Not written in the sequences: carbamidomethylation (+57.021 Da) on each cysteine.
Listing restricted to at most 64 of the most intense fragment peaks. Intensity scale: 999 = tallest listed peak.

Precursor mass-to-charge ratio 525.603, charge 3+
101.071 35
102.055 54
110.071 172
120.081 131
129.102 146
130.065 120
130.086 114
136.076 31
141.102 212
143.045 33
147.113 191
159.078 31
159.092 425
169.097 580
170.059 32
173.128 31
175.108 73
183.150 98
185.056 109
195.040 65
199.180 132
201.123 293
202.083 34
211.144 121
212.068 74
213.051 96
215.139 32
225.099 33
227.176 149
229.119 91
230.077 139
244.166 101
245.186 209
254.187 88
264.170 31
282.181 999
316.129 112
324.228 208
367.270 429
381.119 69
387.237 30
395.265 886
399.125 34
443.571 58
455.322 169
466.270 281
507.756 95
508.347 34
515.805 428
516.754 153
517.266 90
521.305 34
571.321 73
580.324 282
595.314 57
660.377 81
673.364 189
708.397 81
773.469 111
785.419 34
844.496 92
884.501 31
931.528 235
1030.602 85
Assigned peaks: 147.113: y1 +K, 660.377: y6, 773.469: y7 +L, 387.237: y7^2, 844.496: y8 +A, 931.528: y9 +S, 466.270: y9^2, 1030.602: y10 +V, 515.805: y10^2, 580.324: y11^2 +E, 673.364: y12^2 +W, 230.077: b2 +NN(+0.98), 129.102: y1-H2O, 130.086: y1-NH3, 571.321: y11-H2O^2, 212.068: b2-H2O, 213.051: b2-NH3, 399.125: b3-NH3, 202.083: a2, 101.071: Q immonium, 102.055: E immonium, 159.092: W immonium
First choice: NN(+0.98)WEVSALSRAAQK - tentative, 55%; or N(+0.98)NWEVSALSRAAQK - tentative, 45%
The doubt is over which residue is modified.
Source protein: DNA-dependent protein kinase catalytic subunit (PRKDC, P78527)
Protein positions: 811-824
Species: Homo sapiens
Observed mass: 1573.787 Da

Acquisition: The sample is from Homo sapiens. Recorded for this sample: method: Q Exactive, LC-MS/MS. Peptides were produced with trypsin as the protease. Peptide fragmentation: HCD.